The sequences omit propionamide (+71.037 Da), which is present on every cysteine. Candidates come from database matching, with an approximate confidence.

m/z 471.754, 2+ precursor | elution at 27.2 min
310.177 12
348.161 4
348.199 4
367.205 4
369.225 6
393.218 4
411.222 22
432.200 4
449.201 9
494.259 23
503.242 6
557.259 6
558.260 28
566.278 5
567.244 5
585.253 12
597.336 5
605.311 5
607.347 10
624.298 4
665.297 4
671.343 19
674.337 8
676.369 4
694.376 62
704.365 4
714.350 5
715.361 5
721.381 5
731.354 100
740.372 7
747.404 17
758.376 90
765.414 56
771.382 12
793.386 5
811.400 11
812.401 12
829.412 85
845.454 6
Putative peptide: LASLM(+15.99)TYK
Probability correct: 99%
Theoretical neutral mass: 941.4892 Da
Explained intensity: 63%
Bond coverage: 6 of 7
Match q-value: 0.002
Cleavage: one end was not made by the enzyme
Order not shown by the fragments: Y7-K8
Labelled peaks:
310.177 12 y2
348.161 4 int. SLM(+15.99)
348.199 4 unknown
367.205 4 unknown
369.225 6 unknown
393.218 4 y3-H2O
411.222 22 y3
432.200 4 unknown
449.201 9 unknown
494.259 23 y4-CH4SO
503.242 6 unknown
557.259 6 unknown
558.260 28 y4
566.278 5 unknown
567.244 5 unknown
585.253 12 unknown
597.336 5 unknown
605.311 5 unknown
607.347 10 y5-CH4SO
624.298 4 unknown
665.297 4 unknown
671.343 19 y5
674.337 8 unknown
676.369 4 unknown
694.376 62 y6-CH4SO
704.365 4 unknown
714.350 5 unknown
715.361 5 unknown
721.381 5 unknown
731.354 100 unknown
740.372 7 unknown
747.404 17 unknown
758.376 90 y6
765.414 56 y7-CH4SO
771.382 12 unknown
793.386 5 unknown
811.400 11 y7-H2O
812.401 12 y7-H2O isotope
829.412 85 y7
845.454 6 unknown

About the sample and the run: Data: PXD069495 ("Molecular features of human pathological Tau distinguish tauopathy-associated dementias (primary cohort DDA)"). The material is from Homo sapiens. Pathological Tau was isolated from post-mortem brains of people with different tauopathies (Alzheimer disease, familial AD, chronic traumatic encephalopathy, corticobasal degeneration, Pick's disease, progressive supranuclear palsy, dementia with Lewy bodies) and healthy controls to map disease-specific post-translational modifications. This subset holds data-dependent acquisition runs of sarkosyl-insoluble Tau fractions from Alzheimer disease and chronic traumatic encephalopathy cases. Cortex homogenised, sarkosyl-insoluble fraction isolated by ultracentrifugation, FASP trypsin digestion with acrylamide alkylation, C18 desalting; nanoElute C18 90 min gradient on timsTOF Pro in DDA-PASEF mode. Recorded for this sample: material: cerebral cortex; clinical group: chronic traumatic encephalopathy; extract: sarkosyl-insoluble fraction. Peptides were generated by digestion with trypsin. The mass spectrometer used for acquisition was timsTOF Pro.